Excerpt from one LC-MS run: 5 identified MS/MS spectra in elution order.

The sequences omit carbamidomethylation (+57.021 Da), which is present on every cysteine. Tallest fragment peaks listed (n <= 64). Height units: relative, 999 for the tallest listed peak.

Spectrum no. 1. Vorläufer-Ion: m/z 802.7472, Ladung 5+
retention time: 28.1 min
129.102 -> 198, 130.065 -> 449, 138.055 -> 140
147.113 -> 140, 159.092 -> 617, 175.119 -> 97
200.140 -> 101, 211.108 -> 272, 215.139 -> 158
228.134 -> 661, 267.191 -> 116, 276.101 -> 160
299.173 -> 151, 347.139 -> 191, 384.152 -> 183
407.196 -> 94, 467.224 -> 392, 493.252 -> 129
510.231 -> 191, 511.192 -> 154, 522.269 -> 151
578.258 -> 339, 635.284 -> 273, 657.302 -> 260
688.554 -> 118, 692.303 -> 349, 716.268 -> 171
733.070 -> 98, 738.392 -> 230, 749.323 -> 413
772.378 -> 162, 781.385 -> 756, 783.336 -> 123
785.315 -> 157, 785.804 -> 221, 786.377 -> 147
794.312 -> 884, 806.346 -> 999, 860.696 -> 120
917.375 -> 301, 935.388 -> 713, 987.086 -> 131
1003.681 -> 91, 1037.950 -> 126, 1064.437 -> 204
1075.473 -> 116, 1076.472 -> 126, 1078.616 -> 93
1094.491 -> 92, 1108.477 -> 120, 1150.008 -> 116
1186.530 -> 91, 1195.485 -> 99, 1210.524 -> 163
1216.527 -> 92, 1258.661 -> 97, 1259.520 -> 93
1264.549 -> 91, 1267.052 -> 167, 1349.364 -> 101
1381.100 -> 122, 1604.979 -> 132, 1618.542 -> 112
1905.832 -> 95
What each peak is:
806.346: y10+
935.388: y11+
228.134: b2+
159.092: imm(W)
749.323: y9+
692.303: y8+
578.258: y6+
917.375: y11-H2O+
635.284: y7+
211.108: b2-NH3+
1064.437: y12+
129.102: y1-H2O+
347.139: int(QAM(+15.99))
384.152: int(PGDN)
276.101: int(M(+15.99)Q)
299.173: b3+
147.113: y1+
200.140: a2+
407.196: y3+
Proposed sequence: VQAM(+15.99)QISSEKEEDDNEKRQDPGDNWEEGGGGGGGMEK
Confidence: 90%
Could also be: -
Formula: C160H249N49O68S2
Mass error: +0.6 ppm
Protein's organism: Homo sapiens
Residues the ladder does not order: V1-Q2, M4-W25, M35-E36

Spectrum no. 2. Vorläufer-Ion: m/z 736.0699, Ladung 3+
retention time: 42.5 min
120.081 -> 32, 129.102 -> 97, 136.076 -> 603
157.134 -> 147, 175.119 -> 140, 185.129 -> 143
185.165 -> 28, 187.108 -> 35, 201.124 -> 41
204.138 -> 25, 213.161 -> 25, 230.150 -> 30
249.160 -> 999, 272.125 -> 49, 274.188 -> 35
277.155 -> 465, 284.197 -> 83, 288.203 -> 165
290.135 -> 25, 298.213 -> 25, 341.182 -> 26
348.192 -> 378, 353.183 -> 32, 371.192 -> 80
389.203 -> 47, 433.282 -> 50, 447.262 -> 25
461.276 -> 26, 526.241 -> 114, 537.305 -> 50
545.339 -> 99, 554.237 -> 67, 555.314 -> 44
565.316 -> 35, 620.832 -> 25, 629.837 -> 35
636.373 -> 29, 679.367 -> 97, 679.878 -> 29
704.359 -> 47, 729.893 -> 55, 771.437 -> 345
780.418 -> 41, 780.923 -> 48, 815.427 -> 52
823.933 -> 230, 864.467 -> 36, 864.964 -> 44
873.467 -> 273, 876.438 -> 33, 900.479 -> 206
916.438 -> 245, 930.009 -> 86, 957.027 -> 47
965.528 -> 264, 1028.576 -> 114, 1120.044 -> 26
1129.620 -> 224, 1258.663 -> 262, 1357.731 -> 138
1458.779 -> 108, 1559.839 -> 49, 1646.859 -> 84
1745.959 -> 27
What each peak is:
249.160: a2+
136.076: imm(Y)
277.155: b2+
348.192: b3+
771.437: y6+
873.467: y15++
965.528: y17++
1258.663: y10+
823.933: y14++
1129.620: y9+
900.479: y7+
288.203: y2+
157.134: int(IA-CO)
185.129: int(IA)
175.119: y1+
1357.731: y11+
1028.576: y8+
1458.779: y12+
545.339: y4+
679.367: y11++
930.009: y16++
1646.859: y14+
284.197: int(AIV)
729.893: y12++
815.427: y14-NH3++
433.282: a4+
272.125: int(STT-H2O)
1559.839: y13+
780.923: y13++ isotope
389.203: int(VSTT)
864.964: y15-H2O++ isotope
780.418: y13++
201.124: int(TV)
864.467: y15-H2O++
629.837: y10++
187.108: int(VS)
565.316: y9++
230.150: int(TK)
185.165: int(IV-CO)
461.276: b4+
620.832: y10-H2O++
298.213: int(IAI)
290.135: int(STT)
213.161: int(IV)
Proposed sequence: YIAIVSTTVETKEPEKEIR
Confidence: 99%
Could also be: -
Formula: C98H164N24O33
Mass error: -0.6 ppm
Protein's organism: Homo sapiens
Residues the ladder does not order: Y1-I2, P14-E15, K16-E17

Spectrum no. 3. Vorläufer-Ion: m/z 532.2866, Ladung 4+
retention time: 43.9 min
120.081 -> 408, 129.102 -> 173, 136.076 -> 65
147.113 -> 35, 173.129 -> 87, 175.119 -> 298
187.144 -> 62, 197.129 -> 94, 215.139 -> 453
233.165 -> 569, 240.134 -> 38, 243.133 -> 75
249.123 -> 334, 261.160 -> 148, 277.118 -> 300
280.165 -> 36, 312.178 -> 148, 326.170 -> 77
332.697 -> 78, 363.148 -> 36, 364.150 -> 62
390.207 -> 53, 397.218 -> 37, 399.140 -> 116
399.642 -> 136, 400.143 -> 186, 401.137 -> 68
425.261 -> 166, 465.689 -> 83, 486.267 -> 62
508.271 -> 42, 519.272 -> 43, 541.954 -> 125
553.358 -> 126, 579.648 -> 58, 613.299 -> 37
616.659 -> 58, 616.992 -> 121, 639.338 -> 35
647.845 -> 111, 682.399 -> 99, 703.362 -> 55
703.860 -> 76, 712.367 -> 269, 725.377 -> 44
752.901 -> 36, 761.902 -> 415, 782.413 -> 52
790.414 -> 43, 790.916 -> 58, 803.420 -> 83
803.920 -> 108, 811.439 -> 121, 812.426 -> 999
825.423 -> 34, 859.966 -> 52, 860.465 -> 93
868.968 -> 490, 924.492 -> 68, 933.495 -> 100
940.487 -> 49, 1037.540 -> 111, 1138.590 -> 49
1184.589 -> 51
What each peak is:
812.426: y13++
233.165: a2+
868.968: y14++
215.139: int(LT)
761.902: y12++
120.081: imm(F)
249.123: int(FE-CO)
277.118: int(FE)
175.119: y1+
712.367: y11++
425.261: y3+
312.178: y2+
261.160: b2+
553.358: y4+
541.954: y13+++
811.439: y6+
1037.540: y8+
647.845: y10++
803.920: y13-NH3++
933.495: y15++
682.399: y5+
197.129: int(LT-H2O)
860.465: y14-H2O++ isotope
803.420: y13-H2O++
332.697: y5-H2O++
703.860: y11-NH3++
243.133: int(EL)
924.492: y15-H2O++
486.267: b8-NH3++
187.144: int(LT-CO)
579.648: y14+++
703.362: y11-H2O++
390.207: b3+
859.966: y14-H2O++
940.487: y7+
1138.590: y9+
519.272: y8++
508.271: y12+++
397.218: y6-H2O++
752.901: y12-H2O++
639.338: y10-NH3++
Proposed sequence: LFELTVERTPEEEKLHR
Confidence: 99%
Could also be: -
Formula: C94H152N26O30
Mass error: +0.2 ppm
Protein's organism: Homo sapiens
Residues the ladder does not order: L1-F2

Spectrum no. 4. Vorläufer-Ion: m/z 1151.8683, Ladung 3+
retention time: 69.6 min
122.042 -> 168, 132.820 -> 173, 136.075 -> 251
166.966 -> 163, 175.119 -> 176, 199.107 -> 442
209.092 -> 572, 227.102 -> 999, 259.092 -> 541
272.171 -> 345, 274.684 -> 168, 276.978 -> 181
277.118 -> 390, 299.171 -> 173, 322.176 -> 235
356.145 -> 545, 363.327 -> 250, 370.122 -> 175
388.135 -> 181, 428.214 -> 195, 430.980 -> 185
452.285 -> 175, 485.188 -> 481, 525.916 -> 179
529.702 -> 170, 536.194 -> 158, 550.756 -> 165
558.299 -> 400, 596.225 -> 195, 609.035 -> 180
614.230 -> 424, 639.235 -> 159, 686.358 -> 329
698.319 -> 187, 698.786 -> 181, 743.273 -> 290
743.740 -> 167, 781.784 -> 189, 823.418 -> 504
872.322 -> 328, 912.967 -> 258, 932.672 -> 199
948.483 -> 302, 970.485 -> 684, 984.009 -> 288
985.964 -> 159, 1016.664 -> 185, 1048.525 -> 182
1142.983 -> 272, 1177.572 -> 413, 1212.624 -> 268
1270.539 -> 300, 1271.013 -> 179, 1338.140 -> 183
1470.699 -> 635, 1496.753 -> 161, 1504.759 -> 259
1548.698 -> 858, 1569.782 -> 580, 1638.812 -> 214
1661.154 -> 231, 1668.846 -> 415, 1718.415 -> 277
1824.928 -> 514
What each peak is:
227.102: b2-H2O+
1548.698: y27++
970.485: y8+
1470.699: y12+
1569.782: y13+
356.145: int(PEE)
259.092: int(EE)
1824.928: y16+
823.418: y7+
485.188: int(PEEE)
199.107: int(TP)
614.230: int(PEEEE)
1668.846: y14+
1177.572: y21++
558.299: y5+
272.171: y2+
686.358: y6+
948.483: y17++
743.273: int(PEEEEE)
984.009: y18++
1212.624: y10+
912.967: y16++
1048.525: y19++
388.135: int(EEE)
175.119: y1+
370.122: int(EEE-H2O)
299.171: int(AAGV)
Proposed sequence: (+42.01)-TTIPEEEEEEEEAAGVVVEEELFHQQGTPR
Confidence: 99%
Could also be: -
Formula: C147H225N37O59
Mass error: +2.5 ppm
Protein's organism: Homo sapiens
Residues the ladder does not order: T1-I3, P4-E9, G15-V16, E21-L22, Q26-T28

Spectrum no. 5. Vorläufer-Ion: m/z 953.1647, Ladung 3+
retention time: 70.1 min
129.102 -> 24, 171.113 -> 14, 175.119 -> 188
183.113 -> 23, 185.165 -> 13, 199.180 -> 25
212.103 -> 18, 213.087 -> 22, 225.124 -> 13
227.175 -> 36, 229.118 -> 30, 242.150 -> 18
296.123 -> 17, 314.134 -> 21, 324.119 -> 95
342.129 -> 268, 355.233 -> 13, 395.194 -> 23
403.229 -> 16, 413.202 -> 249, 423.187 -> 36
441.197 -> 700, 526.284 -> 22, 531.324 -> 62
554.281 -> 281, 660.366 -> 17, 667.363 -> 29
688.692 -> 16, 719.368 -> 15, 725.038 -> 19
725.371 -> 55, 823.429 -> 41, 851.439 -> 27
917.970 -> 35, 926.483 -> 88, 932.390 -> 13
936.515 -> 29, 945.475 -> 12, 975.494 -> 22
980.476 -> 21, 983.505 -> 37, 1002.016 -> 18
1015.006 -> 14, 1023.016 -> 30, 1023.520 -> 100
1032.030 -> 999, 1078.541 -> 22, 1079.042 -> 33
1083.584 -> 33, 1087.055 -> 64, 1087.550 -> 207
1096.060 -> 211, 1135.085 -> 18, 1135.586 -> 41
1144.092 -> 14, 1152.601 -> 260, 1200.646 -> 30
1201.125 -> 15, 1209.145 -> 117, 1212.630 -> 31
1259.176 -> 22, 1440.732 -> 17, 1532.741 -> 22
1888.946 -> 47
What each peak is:
1032.030: y17++
441.197: b4+
554.281: b5+
342.129: b3+
1152.601: y19++
413.202: a4+
1096.060: y18++
1087.550: y18-NH3++
175.119: y1+
1209.145: y20++
1023.520: y17-NH3++
324.119: b3-H2O+
926.483: y15++
1087.055: y18-H2O++
531.324: y4+
823.429: y6+
983.505: y16++
227.175: int(LL)
423.187: b4-H2O+
917.970: y15-NH3++
1083.584: y8+
1212.630: y9+
229.118: int(EV)
1023.016: y17-H2O++
667.363: b6+
936.515: y7+
199.180: int(LL-CO)
213.087: b2+
526.284: a5+
314.134: a3+
242.150: int(LQ)
212.103: int(PN)
1440.732: y11+
660.366: y5+
403.229: y3+
1144.092: y19-NH3++
355.233: int(LLQ)
Proposed sequence: (-17.03)-QTEVLLQPNPSARVEEFLYEKLDR
Confidence: 99%
Could also be: -
Formula: C128H201N33O41
Mass error: +2.3 ppm
Protein's organism: Homo sapiens
Residues the ladder does not order: Q1-T2, P10-R13, V14-E15, L22-D23

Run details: This sample is of Homo sapiens origin. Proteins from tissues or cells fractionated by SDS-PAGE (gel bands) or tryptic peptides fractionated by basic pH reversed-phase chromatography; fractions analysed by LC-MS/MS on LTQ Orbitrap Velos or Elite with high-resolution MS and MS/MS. Sample details: clinical group: histologically normal; time: fetal; material: ovary; extract: basic reversed-phase peptide fractionation; method: basic reversed-phase fractionation, LTQ Orbitrap Elite; fraction: 21. The proteins underwent trypsin digestion. These are HCD spectra.